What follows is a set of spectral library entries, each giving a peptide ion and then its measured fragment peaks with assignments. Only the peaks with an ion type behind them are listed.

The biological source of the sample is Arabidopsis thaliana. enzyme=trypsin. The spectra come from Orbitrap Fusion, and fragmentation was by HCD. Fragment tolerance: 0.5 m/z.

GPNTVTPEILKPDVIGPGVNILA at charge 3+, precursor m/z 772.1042
203.07	999	y2
269.20	244	b3
370.19	439	b4
451.28	910	b5-H2O
469.26	319	b5
552.32	788	b6-H2O
570.43	625	b6
571.51	195	b6 13C
731.51	181	b14^2+
740.54	157	y8
766.27	221	p-H2O^3+
816.52	247	b16^2+
893.57	547	b18^2+
909.62	189	b9
1022.76	274	b10
1164.86	177	y12
Reliability: 99%

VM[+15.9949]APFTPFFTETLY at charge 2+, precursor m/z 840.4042
229.21	286	b2-H2O
247.12	999	b2
295.17	464	y2
318.23	897	b3
396.26	258	y3
562.26	399	b5
635.43	241	a6
645.44	555	b6-H2O
646.51	216	b6-H2O 13C
663.41	735	b6
664.50	418	b6 13C
760.47	398	b7
907.60	465	b8
908.57	332	b8 13C
1036.53	265	b9-H2O
1054.55	343	b9
1055.54	286	b9 13C
Reliability: 99%

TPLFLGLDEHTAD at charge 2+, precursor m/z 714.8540
294.32	267	b3-H2O
312.31	920	b3
425.28	183	y4-H2O
443.32	425	y4
459.41	634	b4
572.50	396	b5
669.36	194	y6-H2O
687.48	180	y6
705.98	298	p-H2O^2+
857.56	999	y8
858.62	528	y8 13C
970.64	765	y9
971.69	440	y9 13C
986.58	198	b9
1099.67	250	y10-H2O
1100.68	150	y10-H2O 13C
1117.71	686	y10
1118.74	565	y10 13C
1230.78	285	y11
1231.89	144	y11 13C
Reliability: 99%

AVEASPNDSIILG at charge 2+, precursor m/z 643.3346
300.23	888	b3
302.32	340	y3
371.09	493	b4
440.24	273	b5-H2O
634.32	285	p-H2O^2+
784.49	515	b8
828.61	277	y8
871.55	994	b9
984.67	999	b10
985.74	777	b10 13C
1097.67	354	b11
1098.73	279	b11 13C
Reliability: 98%

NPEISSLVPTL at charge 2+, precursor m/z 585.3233
233.34	266	y2
330.36	999	y3
426.28	123	a4
454.28	103	b4
523.42	130	b5-H2O
541.52	181	b5
610.28	286	b6-H2O
628.59	96	b6
723.61	304	b7-H2O
741.45	290	b7
822.48	115	b8-H2O
840.62	184	b8
841.42	86	b8 13C
1038.62	56	b10
Reliability: 99%

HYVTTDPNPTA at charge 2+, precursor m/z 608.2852
270.22	193	y3-H2O
273.13	161	a2
288.23	743	y3
301.14	368	b2
382.26	167	b3-H2O
400.47	213	b3
473.44	23	a4
483.32	78	b4-H2O
499.41	48	y5
501.36	81	b4
502.41	28	b4 13C
584.37	66	b5-H2O
602.47	60	b5
603.49	29	b5 13C
699.45	155	b6-H2O
700.43	52	b6-H2O 13C
717.47	999	b6
718.62	358	b6 13C
814.50	99	b7
815.45	29	b7 13C
900.51	114	a8
928.70	857	b8
929.65	382	b8 13C
Reliability: 99%